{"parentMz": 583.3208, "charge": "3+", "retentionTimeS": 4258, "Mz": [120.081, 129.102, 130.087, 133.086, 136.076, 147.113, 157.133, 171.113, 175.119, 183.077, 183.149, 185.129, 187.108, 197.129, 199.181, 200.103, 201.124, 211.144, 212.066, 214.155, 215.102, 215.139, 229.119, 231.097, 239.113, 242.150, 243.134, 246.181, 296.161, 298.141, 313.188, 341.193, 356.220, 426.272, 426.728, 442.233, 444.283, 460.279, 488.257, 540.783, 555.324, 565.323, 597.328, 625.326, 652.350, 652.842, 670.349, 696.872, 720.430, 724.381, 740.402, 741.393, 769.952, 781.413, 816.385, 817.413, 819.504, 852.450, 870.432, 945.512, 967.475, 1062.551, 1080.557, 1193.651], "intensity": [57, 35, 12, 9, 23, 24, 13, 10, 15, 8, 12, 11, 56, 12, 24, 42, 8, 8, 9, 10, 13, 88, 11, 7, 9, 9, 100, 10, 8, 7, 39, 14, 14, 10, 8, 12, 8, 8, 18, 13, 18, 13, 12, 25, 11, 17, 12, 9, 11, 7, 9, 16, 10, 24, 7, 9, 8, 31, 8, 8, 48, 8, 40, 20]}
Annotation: y1 at 147.113; y3 at 341.193; y4 at 488.257; y5 at 625.326; y6 at 724.381; y7 at 781.413; y8 at 852.450; y8²⁺ at 426.728; y9 at 967.475; y10 at 1080.557; y10²⁺ at 540.783; y11 at 1193.651; y11²⁺ at 597.328; y13²⁺ at 696.872; b2 at 243.134; b3 at 356.220; b5 at 555.324; y1-H2O at 129.102; y1-NH3 at 130.087; y10-H2O at 1062.551; y12-H2O²⁺ at 652.350; y12-NH3²⁺ at 652.842; a2 at 215.139; int(LA-CO) at 157.133; int(LA) at 185.129; int(AQ) at 200.103; int(LD-CO) at 201.124; int(QL-CO) at 214.155; int(LD) at 229.119; int(QL) at 242.150; int(LAQ) at 313.188; int(LAQL) at 426.272; int(ELAQ) at 442.233; immonium F at 120.081
Call: IELAQLLDAGVHFGHK - 99%
Monoisotopic mass: 1746.9417 Da | Explained intensity: 69% | Neutral mass: 1746.941 Da | Order taken from the database: I1-E2, A4-Q5, G14-H15

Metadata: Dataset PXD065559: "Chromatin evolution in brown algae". Conditions of this sample: organism: Undaria pinnatifida; medium: Provasoli enriched seawater; extract: acid-extracted histones, in-gel trypsin digest; method: Orbitrap Astral, data-dependent acquisition. Proteins were proteolysed with trypsin. Fragmentation technique: HCD.